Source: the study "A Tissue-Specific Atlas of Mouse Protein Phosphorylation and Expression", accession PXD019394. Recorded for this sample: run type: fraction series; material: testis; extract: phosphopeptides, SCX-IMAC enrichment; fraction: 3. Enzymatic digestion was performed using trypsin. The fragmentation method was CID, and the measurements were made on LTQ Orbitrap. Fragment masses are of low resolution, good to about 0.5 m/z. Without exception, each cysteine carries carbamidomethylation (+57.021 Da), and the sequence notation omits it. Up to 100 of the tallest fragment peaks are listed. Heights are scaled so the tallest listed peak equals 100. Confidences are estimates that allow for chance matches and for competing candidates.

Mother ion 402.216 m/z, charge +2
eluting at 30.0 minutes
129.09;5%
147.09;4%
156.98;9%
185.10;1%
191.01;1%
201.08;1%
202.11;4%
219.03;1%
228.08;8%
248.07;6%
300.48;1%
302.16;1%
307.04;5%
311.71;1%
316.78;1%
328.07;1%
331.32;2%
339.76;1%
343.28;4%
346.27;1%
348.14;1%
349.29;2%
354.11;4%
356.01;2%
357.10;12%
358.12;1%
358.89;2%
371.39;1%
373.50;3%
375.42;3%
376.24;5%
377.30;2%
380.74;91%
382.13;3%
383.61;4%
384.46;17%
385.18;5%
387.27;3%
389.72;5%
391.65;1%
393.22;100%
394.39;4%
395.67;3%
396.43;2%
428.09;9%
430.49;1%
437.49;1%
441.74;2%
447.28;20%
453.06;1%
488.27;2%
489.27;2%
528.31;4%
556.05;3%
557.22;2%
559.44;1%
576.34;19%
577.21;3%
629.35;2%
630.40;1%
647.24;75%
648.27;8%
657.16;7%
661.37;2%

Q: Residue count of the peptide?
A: It contains 7 residues.

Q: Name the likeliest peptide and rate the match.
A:
1. [+43.0058]-LAEAQTK [strong]

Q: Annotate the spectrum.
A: 147.09 is y1 | 156.98 is b1 | 228.08 is b2 | 248.07 is y2 | 357.10 is b3 | 376.24 is y3 | 393.22 is parent-H2O++ | 428.09 is b4 | 447.28 is y4 | 576.34 is y5 | 577.21 is y5 isotope | 647.24 is y6 | 648.27 is y6 isotope | 657.16 is b6

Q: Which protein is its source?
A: Diablo IAP-binding mitochondrial protein (Diablo, Q9JIQ3), residues 206 to 212; the same sequence is also encoded elsewhere (other genes: 1).